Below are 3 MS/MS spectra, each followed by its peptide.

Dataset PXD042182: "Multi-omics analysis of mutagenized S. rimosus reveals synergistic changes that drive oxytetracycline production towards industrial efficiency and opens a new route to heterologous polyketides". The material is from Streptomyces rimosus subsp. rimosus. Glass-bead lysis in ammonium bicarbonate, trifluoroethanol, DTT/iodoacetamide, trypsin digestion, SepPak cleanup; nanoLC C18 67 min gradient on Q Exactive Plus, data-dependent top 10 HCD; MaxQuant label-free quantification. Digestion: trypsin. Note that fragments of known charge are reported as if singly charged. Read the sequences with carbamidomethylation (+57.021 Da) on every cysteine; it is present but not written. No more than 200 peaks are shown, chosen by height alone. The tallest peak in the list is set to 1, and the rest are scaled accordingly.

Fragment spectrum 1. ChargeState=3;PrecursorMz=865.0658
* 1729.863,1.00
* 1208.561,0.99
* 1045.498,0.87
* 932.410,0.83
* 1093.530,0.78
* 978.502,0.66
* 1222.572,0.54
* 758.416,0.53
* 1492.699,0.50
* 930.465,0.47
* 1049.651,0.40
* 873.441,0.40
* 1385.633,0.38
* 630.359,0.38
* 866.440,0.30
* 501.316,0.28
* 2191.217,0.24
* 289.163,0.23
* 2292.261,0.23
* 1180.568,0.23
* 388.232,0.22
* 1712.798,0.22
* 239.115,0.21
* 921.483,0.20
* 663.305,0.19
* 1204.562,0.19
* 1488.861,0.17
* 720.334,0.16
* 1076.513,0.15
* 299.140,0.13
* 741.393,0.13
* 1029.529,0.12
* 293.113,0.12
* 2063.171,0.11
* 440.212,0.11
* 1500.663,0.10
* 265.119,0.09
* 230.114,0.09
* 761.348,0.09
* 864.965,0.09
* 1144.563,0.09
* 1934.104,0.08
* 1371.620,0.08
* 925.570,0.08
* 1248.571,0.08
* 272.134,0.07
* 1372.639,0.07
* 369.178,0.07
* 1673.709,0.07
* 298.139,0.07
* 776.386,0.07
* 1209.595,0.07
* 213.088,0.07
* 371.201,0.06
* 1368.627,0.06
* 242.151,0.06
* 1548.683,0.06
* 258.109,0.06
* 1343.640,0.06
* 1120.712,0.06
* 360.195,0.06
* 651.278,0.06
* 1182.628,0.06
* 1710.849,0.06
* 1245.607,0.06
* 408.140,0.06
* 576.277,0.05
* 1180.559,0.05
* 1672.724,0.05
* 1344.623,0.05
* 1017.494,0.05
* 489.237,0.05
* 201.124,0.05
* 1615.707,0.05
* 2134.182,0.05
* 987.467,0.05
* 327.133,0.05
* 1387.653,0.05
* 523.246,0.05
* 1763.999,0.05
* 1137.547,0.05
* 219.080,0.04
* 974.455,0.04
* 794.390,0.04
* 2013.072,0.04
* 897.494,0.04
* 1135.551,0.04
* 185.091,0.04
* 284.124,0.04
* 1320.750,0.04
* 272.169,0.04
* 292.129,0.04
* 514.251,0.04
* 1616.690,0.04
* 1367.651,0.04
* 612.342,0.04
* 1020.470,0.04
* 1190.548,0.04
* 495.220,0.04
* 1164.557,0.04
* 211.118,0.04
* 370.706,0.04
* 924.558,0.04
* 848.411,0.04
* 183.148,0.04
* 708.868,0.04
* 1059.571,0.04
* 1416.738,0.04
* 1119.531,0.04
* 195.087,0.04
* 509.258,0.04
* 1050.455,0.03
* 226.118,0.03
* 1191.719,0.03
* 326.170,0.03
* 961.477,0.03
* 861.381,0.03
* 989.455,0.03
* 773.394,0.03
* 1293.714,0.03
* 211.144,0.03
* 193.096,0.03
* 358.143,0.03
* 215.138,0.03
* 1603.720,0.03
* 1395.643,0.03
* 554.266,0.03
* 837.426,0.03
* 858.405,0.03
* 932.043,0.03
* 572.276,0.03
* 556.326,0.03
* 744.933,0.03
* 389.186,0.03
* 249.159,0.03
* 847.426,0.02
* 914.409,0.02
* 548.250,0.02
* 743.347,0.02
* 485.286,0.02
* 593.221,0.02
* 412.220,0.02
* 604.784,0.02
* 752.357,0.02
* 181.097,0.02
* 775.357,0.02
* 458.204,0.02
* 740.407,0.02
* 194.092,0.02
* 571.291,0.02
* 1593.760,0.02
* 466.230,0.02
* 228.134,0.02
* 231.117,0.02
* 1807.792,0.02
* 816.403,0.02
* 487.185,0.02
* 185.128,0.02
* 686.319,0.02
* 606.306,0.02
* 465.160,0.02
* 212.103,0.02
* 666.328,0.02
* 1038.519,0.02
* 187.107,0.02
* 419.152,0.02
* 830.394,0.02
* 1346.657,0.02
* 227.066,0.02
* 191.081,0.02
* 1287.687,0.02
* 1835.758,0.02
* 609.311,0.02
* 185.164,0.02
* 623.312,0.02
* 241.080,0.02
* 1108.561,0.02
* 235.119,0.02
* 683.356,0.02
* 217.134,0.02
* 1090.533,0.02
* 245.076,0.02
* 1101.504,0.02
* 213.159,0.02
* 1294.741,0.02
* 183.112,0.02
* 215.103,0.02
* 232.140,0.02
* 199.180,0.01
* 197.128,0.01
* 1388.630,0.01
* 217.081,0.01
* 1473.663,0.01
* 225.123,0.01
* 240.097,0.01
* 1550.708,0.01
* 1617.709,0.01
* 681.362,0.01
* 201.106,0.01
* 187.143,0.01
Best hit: ATFERDPDLYYEDGYQELVNR [confident]
Modified residues: none
Formula: C115H165N29O40
Species: Streptomyces rimosus
Order not shown by the fragments: A1-D6, P7-D8, N20-R21
Fragment ions:
185.09  DP-CO internal
185.16  LV-CO internal
213.09  DP internal
213.16  LV internal
217.08  ED-CO internal
227.07  ED-H2O internal
230.11  QE-CO internal
231.12  QE-CO internal+i
240.10  QE-H2O internal
245.08  ED internal
258.11  QE internal
265.12  YE-CO internal
272.13  y2-NH3
289.16  y2
292.13  YQ internal
293.11  YE internal
299.14  YY-CO internal
326.17  PDL internal
327.13  YY internal
370.71  y6-H2O²⁺
371.20  y3-NH3
388.23  y3
408.14  YED internal
465.16  YEDG internal
489.24  PDLY internal
501.32  y4
514.25  b9-H2O²⁺
523.25  b9²⁺
548.25  FERD internal
604.78  b10²⁺
612.34  y5-H2O
630.36  y5
686.32  b11²⁺
720.33  b6
740.41  y6-H2O
741.39  y6-NH3
758.42  y6
914.41  b8-H2O
921.48  y7
932.41  b8
961.48  y8-NH3
978.50  y8
1045.50  b9
1076.51  y9-NH3
1093.53  y9
1180.57  a10
1190.55  b10-H2O
1204.56  y10-H2O
1208.56  b10
1222.57  y10
1371.62  b11
1385.63  y11
1500.66  b12
1548.68  y12
1615.71  b13
1672.72  b14

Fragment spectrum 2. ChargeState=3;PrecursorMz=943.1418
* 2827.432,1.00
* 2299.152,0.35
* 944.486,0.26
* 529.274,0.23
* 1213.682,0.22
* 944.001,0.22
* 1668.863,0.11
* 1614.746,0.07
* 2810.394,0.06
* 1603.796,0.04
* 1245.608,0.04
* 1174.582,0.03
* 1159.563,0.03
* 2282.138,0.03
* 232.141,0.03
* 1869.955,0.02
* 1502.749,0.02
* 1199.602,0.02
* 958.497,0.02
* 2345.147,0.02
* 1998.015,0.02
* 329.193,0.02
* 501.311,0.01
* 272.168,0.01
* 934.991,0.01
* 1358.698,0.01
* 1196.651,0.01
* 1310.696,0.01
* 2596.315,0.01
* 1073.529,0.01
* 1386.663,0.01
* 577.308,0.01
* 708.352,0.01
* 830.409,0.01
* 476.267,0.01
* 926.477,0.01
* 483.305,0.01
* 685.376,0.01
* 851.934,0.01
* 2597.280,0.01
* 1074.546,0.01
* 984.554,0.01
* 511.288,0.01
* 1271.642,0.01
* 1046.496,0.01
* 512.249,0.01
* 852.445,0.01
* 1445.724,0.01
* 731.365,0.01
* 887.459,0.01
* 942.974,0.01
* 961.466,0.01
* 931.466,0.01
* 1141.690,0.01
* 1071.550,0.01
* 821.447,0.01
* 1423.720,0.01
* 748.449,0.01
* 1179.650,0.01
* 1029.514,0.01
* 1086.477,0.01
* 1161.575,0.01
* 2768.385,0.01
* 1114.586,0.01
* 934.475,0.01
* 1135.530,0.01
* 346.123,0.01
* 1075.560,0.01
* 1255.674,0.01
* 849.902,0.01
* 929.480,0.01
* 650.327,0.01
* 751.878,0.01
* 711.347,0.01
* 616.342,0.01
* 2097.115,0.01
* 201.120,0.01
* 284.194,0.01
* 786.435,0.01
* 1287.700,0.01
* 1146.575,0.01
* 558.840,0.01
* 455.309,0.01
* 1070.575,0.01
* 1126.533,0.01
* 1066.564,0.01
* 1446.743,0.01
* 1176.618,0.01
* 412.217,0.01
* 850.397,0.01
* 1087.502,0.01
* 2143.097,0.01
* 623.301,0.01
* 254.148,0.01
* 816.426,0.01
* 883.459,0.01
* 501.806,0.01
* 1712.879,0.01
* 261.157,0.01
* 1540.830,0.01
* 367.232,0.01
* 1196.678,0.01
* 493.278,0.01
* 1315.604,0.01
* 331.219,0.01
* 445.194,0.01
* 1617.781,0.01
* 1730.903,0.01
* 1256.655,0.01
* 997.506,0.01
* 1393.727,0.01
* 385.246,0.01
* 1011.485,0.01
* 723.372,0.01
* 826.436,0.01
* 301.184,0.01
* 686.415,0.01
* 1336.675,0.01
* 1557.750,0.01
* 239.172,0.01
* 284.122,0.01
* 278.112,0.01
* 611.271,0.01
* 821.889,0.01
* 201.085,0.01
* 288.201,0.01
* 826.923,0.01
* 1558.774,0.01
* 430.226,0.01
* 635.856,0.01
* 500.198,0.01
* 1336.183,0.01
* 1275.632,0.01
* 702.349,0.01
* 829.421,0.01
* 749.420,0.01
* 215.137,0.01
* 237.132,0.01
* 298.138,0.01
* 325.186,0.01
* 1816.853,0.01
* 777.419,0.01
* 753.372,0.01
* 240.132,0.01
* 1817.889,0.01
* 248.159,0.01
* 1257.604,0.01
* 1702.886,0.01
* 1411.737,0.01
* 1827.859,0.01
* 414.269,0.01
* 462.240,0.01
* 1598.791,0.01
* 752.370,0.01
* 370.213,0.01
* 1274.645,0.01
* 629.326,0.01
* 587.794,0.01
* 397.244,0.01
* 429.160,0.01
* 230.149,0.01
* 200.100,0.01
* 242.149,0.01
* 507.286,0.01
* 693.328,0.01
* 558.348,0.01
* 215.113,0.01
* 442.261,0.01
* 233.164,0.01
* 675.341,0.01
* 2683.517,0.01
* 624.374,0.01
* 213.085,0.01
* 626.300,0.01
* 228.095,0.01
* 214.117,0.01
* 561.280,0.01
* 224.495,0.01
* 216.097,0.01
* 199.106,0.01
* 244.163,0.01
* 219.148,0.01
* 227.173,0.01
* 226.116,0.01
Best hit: RVNLPPAPRPDGPWDLSEVSDPAEGR [probable]
Modified residues: none
Formula: C123H191N37O40
Species: Streptomyces rimosus
Order not shown by the fragments: R1-L4, P5-A7, P8-D11, P13-W14, L16-S17, V19-D21, P22-E24, G25-R26
Fragment ions:
201.09  AE internal
213.09  PD internal
215.11  y2-NH3
232.14  y2
298.14  PAE internal
325.19  NLP internal
445.19  DLSE internal
455.31  a4
483.31  b4
512.25  y5-NH3
529.27  y5
635.86  b12²⁺
748.45  b7
777.42  b14²⁺
830.41  y8
926.48  b17-NH3²⁺
934.99  b17²⁺
1159.56  y11
1196.65  b11-NH3
1213.68  b11
1614.75  y15
1668.86  b15
1998.02  b18
2282.14  b21-NH3
2299.15  b21
2827.43  parent

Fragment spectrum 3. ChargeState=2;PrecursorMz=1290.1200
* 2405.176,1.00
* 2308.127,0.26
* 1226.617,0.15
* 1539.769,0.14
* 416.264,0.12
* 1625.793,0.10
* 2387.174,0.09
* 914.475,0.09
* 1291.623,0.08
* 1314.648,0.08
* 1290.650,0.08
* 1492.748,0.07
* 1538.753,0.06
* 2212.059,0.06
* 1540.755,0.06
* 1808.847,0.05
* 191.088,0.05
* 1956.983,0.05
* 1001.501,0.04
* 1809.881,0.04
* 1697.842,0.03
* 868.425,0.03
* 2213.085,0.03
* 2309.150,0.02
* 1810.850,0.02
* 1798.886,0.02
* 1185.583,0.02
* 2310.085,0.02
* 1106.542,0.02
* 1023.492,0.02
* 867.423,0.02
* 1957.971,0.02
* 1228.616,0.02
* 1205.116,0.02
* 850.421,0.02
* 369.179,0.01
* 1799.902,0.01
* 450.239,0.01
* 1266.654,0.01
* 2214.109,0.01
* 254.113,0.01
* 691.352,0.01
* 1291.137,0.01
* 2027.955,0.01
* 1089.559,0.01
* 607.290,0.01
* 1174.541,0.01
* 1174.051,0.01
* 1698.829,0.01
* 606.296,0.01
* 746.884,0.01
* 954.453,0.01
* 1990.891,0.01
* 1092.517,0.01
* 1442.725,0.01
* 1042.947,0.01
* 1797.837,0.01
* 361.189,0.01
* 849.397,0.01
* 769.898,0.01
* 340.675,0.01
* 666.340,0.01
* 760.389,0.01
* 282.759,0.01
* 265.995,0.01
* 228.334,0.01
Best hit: SSPPPSAGTTASPGASPGASPGASADAGLR [probable]
Modified residues: none
Formula: C106H171N33O42
Species: Streptomyces rimosus
Order not shown by the fragments: P5-A11, P13-S16, P17-A19, P21-D26, A27-R30
Fragment ions:
254.11  b3-H2O
369.18  b4
416.26  y4
450.24  PPPSA internal
606.30  b7-H2O
914.48  y10
954.45  b11
1001.50  y11
1226.62  y14
1538.75  y18
1625.79  y19
2308.13  y27
2387.17  y28-H2O
2405.18  y28